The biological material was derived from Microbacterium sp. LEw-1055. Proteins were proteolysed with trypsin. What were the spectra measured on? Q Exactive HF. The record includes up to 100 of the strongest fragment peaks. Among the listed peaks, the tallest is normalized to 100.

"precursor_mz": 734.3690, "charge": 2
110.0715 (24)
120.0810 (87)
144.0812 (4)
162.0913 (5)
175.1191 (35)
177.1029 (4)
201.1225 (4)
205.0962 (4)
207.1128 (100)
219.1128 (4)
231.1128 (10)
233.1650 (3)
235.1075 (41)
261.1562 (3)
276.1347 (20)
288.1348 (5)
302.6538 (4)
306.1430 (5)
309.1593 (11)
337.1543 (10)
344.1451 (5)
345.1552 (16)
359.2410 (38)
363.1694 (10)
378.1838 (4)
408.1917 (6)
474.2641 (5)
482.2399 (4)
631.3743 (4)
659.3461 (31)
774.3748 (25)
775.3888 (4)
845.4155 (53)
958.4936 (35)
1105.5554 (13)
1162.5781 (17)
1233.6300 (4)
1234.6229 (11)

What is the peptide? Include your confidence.
SFAGFLADNADALR
Chance of being right: 0.90

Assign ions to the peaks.
| m/z | ion |
|---|---|
| 120.08 | imm F |
| 175.12 | y1 |
| 177.10 | int(GF-CO) |
| 205.10 | int(GF) |
| 207.11 | a2 |
| 219.11 | int(FA) |
| 235.11 | b2 |
| 276.13 | int(FAG) |
| 288.13 | b3-H2O |
| 306.14 | b3 |
| 345.16 | b4-H2O |
| 359.24 | y3 |
| 363.17 | b4 |
| 474.26 | y4 |
| 659.35 | y6 |
| 774.37 | y7 |
| 845.42 | y8 |
| 958.49 | y9 |
| 1105.56 | y10 |
| 1162.58 | y11 |
| 1233.63 | y12 |

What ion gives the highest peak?
m/z: 207.1128 | Ion: a2 | Description: the first 2 residues (SF), charge 1+, minus CO

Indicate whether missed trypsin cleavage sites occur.
No site was missed.

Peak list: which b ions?
b2, b3 and b4.